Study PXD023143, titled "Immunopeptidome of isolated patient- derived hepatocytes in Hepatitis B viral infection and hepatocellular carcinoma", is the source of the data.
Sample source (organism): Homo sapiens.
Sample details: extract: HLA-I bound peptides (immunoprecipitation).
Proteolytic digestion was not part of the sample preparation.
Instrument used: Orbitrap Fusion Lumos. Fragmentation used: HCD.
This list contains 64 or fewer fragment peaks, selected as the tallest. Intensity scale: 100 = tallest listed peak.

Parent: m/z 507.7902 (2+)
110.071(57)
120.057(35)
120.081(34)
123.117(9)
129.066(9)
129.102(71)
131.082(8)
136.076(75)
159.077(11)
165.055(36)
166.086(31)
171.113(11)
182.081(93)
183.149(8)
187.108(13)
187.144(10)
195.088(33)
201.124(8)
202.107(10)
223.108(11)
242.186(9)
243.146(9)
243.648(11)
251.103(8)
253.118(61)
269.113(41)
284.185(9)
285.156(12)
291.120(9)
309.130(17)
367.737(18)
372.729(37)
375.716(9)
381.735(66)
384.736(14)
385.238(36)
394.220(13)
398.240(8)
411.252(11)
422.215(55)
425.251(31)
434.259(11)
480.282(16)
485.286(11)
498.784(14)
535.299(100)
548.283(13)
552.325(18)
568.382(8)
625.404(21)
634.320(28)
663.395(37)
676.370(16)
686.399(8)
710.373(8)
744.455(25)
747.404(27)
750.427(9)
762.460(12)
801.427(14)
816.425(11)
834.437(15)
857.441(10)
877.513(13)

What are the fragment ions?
[(166.086, "y1 +F"), (253.118, "y2 +S"), (480.282, "y4 +KV"), (877.513, "y8"), (195.088, "b2 +HG"), (309.130, "b3 +N"), (422.215, "b4 +I"), (535.299, "b5 +I"), (663.395, "b6 +K"), (762.460, "b7 +V"), (381.735, "b7^2+"), (425.251, "b8^2+ +S"), (291.120, "b3-H2O"), (744.455, "b7-H2O"), (372.729, "b7-H2O^2+"), (394.220, "a4"), (498.784, "parent-H2O^2+"), (187.108, "int. VS"), (242.186, "int. IK"), (285.156, "int. GNI"), (398.240, "int. GNII"), (110.071, "H immonium"), (120.081, "F immonium")]

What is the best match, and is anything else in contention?
HGNIIKVSF, 99%

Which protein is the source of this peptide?
TATA-binding protein-associated factor 2N (TAF15, Q92804), residues 309 to 317.

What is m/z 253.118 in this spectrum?
The peak at m/z 253.118 is assigned to y2, which represents the last 2 residues (SF), charge 1+.